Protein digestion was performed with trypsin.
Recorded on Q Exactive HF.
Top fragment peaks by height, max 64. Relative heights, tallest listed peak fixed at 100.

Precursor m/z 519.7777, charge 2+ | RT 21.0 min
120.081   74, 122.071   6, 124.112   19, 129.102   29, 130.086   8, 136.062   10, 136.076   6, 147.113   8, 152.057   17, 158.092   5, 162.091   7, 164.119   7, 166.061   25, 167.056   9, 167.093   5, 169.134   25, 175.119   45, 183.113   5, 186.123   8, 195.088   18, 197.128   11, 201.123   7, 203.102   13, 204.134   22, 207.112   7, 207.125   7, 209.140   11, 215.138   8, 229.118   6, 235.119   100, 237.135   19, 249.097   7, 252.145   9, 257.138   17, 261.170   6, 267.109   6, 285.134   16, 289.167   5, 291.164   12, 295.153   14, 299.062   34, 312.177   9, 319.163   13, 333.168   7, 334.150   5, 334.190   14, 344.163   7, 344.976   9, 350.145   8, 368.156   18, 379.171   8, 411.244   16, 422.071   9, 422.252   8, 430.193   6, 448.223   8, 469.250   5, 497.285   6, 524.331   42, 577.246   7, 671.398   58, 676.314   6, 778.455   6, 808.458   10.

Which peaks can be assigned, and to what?
120.081 [immonium F] | 158.092 [y1-17] | 175.119 [y1] | 203.102 [a2] | 295.153 [y2-17] | 312.177 [y2] | 350.145 [b3-18] | 368.156 [b3] | 411.244 [y3] | 469.250 [y7^2+] | 497.285 [int(HFIV)] | 524.331 [y4] | 671.398 [y5] | 808.458 [y6]

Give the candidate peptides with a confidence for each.
TEHFIVHR [almost certain]

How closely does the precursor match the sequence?
Theoretical m/z 519.7776; mass error +0.2 ppm.

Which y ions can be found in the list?
y1, y2, y3, y4, y5, y6 and y7.

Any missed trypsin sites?
No missed cleavages.

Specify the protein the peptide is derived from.
Large ribosomal subunit protein uL2 (rplB, B4F1I7, Proteus mirabilis), residues 263 to 270.